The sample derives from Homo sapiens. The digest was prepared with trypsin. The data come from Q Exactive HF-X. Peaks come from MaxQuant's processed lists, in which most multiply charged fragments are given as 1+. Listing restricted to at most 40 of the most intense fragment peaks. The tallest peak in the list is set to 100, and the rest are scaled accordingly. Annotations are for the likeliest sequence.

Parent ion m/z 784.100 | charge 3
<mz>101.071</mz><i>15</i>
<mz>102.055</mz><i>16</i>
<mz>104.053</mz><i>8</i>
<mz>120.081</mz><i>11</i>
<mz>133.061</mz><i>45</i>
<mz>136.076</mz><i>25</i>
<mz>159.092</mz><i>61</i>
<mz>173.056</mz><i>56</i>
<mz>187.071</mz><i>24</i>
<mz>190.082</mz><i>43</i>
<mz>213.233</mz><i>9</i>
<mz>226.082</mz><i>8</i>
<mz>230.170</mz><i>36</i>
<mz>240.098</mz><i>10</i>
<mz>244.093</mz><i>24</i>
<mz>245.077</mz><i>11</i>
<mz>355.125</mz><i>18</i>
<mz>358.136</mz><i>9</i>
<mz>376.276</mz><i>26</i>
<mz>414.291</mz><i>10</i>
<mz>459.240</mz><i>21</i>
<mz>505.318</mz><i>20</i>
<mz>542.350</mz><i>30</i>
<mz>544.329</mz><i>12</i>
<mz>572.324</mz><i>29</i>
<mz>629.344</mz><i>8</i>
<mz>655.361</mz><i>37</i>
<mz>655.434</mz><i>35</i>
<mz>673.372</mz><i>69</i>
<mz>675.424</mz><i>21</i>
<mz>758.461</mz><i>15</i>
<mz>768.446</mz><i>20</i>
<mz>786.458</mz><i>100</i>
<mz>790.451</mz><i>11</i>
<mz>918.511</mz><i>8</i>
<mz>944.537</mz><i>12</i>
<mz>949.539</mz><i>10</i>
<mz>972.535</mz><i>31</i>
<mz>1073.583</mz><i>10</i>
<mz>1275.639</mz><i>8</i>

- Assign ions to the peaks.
  imm(Q) 101.07
imm(E) 102.06
imm(M) 104.05
imm(Y) 136.08
whole tag 230.17
y1 376.28
b2 414.29
y2 505.32
b3 542.35
b4 655.43
y4 675.42
y5 790.45
y6 918.51
b6 949.54

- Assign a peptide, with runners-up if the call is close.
    [TMT6plex]-AIQIMYQNLQQDGLEK[TMT6plex]: 0.99

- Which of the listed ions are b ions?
  b2, b3, b4 and b6.

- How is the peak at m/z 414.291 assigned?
  The ion observed at m/z 414.291 is b2. It represents the first 2 residues (AI), charge 1+.

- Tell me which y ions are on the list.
  y1, y2, y4, y5 and y6.

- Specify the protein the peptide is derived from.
  Carboxypeptidase Q (CPQ, Q9Y646), residues 87 to 102.